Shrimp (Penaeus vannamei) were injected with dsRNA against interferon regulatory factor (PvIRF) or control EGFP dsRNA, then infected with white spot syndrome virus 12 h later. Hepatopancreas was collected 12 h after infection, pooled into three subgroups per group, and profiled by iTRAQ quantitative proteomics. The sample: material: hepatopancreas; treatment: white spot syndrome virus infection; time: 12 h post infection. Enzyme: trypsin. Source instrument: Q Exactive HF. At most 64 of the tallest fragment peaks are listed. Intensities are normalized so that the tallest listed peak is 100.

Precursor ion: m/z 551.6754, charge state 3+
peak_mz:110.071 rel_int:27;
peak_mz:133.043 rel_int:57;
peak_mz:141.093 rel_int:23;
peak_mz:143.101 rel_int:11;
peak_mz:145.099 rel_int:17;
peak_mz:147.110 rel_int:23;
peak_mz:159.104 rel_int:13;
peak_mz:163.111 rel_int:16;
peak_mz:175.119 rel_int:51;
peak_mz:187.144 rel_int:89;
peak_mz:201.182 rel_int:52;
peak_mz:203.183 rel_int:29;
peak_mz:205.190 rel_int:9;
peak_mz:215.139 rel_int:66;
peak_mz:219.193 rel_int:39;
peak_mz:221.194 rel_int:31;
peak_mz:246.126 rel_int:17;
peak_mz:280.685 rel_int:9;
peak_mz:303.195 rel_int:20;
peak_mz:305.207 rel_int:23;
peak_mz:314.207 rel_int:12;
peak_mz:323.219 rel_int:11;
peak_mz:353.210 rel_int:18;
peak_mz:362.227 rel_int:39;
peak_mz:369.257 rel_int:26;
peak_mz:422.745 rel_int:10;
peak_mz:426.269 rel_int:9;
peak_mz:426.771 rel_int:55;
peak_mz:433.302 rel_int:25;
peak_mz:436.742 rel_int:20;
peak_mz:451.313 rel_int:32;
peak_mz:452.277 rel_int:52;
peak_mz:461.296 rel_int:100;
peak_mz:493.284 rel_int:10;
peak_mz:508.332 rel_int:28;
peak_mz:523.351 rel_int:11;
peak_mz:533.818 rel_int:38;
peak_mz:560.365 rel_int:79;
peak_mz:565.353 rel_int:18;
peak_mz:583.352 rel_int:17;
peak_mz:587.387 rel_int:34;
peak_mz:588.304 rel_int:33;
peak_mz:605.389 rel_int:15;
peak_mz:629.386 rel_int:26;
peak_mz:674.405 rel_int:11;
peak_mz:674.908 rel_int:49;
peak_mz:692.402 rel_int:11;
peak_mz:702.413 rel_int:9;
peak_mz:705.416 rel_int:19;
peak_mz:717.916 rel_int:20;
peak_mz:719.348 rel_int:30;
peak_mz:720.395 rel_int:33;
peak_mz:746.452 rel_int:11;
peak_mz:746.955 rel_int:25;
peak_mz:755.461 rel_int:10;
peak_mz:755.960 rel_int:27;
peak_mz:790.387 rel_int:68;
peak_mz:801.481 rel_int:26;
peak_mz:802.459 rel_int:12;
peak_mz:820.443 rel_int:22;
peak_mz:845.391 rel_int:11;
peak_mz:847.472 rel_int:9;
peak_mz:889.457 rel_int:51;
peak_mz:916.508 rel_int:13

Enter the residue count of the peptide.
A total of 9 residues.

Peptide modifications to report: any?
Yes; an iTRAQ 8-plex tag on the N-terminus and an iTRAQ 8-plex tag on K1.

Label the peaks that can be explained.
y1 +R 175.12
y5 587.39
y6 +D 702.41
y7 +V 801.48
y8 +D 916.51
b1^2 +(+304.21)-K(+304.21) 369.26
b2^2 +D 426.77
b4^2 +VD 533.82
b5^2 +V 583.35
b7-H2O^2 674.41
b7-NH3^2 674.91

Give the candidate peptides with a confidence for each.
* (+304.21)-K(+304.21)DVDVVTIR (confident)

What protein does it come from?
Isocitrate dehydrogenase [NAD] subunit, mitochondrial (C7M84_006667, A0A3R7PRK1), residues 132 to 140 (shared; other genes: 1).

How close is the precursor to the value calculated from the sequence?
The theoretical value, m/z 551.6767, yields a relative error of -2.3 ppm.

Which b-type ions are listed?
b1, b2, b4 and b5.